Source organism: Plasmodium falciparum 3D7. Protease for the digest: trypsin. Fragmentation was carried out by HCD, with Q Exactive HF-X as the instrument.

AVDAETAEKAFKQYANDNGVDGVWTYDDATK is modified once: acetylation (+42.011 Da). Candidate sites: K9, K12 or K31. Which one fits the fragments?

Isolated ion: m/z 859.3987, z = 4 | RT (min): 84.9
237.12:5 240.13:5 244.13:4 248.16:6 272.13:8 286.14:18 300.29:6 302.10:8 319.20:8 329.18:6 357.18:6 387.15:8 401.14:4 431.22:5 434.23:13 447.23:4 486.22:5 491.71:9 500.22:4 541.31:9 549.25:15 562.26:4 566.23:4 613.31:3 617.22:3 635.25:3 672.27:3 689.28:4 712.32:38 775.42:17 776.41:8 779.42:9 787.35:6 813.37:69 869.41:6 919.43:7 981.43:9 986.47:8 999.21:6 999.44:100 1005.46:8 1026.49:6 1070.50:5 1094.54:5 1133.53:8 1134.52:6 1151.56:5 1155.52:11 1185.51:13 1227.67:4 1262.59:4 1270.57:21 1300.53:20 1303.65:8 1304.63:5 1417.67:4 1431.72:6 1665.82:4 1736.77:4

Localized to K12: AVDAETAEKAFK[Acetyl]QYANDNGVDGVWTYDDATK. For b10 at 986.47 and b11 at 1133.53, K12 gives a match and placement on K9 gives none. Modification at K12 explains y6 at 712.32, y7 at 813.37 and y8 at 999.44; modification at K31 does not.

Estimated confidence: good, 85%
Fragment matches:
* 248.16 = y2
* 272.13 = internal-GVD
* 286.14 = b3
* 302.10 = internal-DDA
* 319.20 = y3
* 329.18 = a4
* 357.18 = b4
* 401.14 = internal-NDNG
* 434.23 = y4
* 486.22 = b5
* 491.71 = y8-NH3^2
* 500.22 = y8^2
* 549.25 = y5
* 566.23 = internal-WTYD
* 712.32 = y6
* 787.35 = b8
* 813.37 = y7
* 981.43 = y8-H2O
* 986.47 = b10
* 999.44 = y8
* 1133.53 = b11
* 1155.52 = y10
* 1270.57 = y11
* 1303.65 = b12
* 1431.72 = b13
* 1665.82 = b15